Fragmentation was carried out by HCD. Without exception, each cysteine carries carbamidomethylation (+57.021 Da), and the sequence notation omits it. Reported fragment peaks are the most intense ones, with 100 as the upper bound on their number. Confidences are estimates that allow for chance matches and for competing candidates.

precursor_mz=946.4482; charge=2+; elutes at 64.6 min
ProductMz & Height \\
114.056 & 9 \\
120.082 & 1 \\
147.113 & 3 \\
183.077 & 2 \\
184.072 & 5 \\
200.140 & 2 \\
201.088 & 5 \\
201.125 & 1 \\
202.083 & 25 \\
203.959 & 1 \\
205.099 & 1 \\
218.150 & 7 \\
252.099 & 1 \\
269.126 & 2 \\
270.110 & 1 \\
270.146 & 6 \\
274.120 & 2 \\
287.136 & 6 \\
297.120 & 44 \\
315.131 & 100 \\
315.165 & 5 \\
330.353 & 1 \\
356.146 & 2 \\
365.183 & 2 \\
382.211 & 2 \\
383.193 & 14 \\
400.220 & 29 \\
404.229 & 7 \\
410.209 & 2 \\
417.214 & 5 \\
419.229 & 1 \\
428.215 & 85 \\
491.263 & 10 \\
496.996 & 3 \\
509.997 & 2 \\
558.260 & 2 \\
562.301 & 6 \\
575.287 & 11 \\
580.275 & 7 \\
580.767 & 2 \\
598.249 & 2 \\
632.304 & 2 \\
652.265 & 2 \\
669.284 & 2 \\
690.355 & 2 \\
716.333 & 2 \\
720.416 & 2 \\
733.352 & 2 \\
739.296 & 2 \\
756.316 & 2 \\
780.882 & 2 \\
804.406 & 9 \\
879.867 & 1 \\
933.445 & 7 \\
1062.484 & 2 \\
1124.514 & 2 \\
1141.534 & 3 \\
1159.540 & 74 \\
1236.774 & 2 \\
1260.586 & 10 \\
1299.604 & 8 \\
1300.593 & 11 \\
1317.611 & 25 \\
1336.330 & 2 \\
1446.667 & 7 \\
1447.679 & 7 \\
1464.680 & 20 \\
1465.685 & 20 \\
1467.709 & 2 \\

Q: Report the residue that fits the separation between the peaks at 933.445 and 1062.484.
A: Measured gap 129.039 versus residue mass 129.043: a match to glutamate (E).

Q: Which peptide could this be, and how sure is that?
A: (+42.01)-ASNIFGTPEENQASWAK [99%]

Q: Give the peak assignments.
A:
ion	m/z
y1	147.113
y2	218.150
y3	404.229
y4	491.263
y5	562.301
y6	690.355
y7	804.406
y8	933.445
y9	1062.484
y10	1159.540
y10 2+	580.275
y11	1260.586
y12	1317.611
y13	1464.680
b1	114.056
b2	201.088
b3	315.131
b4	428.215
b5	575.287
b6	632.304
b7	733.352
y2-H2O	200.140
y2-NH3	201.125
y10-H2O	1141.534
y12-H2O	1299.604
y12-NH3	1300.593
y13-H2O	1446.667
b2-H2O	183.077
b3-H2O	297.120
b4-H2O	410.209
b5-NH3	558.260
b7-NH3	716.333
a3	287.136
a4	400.220
internal SN-H2O	184.072
internal SN	202.083
internal FG	205.099
internal SW	274.120
internal SNI	315.165
internal PEE	356.146
internal IFGT	419.229
internal PEENQ	598.249
internal PEENQA	669.284
immonium F	120.082
y13-H2O 13C	1447.679
y13 13C	1465.685

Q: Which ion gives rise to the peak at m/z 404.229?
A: Identity of m/z 404.229: y3 - the last 3 residues (WAK), charge 1+.

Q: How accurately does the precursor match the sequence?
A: We calculate m/z 946.4447, so the error is +3.7 ppm.

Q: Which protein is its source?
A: Jupiter microtubule associated homolog 1 (JPT1, Q9UK76), residues 48 to 64.

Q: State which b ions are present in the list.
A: b1, b2, b3, b4, b5, b6 and b7.